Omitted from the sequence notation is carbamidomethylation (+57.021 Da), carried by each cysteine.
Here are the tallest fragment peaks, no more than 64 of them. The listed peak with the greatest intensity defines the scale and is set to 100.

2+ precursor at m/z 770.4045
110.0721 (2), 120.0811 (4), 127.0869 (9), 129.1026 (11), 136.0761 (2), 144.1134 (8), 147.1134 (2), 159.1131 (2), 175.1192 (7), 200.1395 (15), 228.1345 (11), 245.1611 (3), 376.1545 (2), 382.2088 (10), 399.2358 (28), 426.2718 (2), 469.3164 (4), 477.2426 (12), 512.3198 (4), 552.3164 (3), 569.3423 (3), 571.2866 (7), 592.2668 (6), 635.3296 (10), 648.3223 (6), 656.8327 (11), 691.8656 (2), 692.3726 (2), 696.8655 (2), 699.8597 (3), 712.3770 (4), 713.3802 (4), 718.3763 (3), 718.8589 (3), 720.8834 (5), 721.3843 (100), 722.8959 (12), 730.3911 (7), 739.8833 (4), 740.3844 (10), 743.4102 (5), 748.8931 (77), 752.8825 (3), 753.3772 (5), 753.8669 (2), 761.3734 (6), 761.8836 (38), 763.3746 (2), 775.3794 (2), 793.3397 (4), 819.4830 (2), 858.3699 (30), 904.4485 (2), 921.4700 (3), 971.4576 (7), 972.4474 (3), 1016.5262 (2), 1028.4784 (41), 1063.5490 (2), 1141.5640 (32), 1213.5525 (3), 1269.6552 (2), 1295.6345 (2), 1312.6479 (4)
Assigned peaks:
y1 +R	175.1192
y4 +STN	477.2426
y5 +D	592.2668
y7 +HE	858.3699
y8 +I	971.4576
y9 +G	1028.4784
y10 +L	1141.5640
y10++	571.2866
y11 +K(+43.01)	1312.6479
y11++	656.8327
y12++ +L	713.3802
b2 +NL	228.1345
b3 +K(+43.01)	399.2358
b4 +L	512.3198
b5 +G	569.3423
b7 +IH	819.4830
b9 +ED	1063.5490
y11-NH3	1295.6345
y11-NH3++	648.3223
b3-NH3	382.2088
b5-NH3	552.3164
a2	200.1395
precursor-NH3++	761.8836
Imm-H	110.0721
Rank 1: NLK(+43.01)LGIHEDSTNR
Conf.: 70%
Other candidates: (+43.01)-NLKLGIHEDSTNR, probability 25%
Taxon: Homo sapiens; Observed mass: 1538.794 Da

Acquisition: Organism of origin: Homo sapiens. Experimental condition: material: glioblastoma cell line cells. Fragmentation mode: HCD.